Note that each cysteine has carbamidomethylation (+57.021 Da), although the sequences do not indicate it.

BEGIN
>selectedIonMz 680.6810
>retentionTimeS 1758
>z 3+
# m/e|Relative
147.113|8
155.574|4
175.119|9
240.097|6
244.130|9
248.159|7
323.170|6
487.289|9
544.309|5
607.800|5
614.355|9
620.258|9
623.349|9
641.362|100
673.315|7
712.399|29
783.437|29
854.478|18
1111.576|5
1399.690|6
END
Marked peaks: 147.113 y1 +K | 248.159 y2 +T | 487.289 y5 +PAA | 544.309 y6 +G | 641.362 y7 +P | 712.399 y8 +A | 783.437 y9 +A | 854.478 y10 +A | 1111.576 y12 +EQ | 244.130 b2 +KD | 673.315 b6 | 1399.690 b13 | 623.349 y7-H2O | 323.170 APGP internal
Match: KDTQAEKQEQAAAPGPAATK 99%
Elemental formula: C85H142N26O32 | Calculated mass: 2039.0283 Da | Share of listed intensity explained: 85% | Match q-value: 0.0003 | Source protein: Cell cycle exit and neuronal differentiation protein 1 (Cend1, Q9JKC6) | Position in protein: 42-61 | Species: Mus musculus | Measured neutral mass: 2039.021 Da | Residues whose order the peaks leave open: K1-D2, T3-E6, K7-Q8, E9-Q10, P16-A18

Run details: The sample was sourced from Mus musculus. The sample: material: whole brain lysate immunoprecipitate; treatment: anti-Gαo IP, GDP; dose: 100 µM nucleotide; extract: gel plug in-gel tryptic digest. The digestion used trypsin. Spectra were acquired on Q Exactive Plus.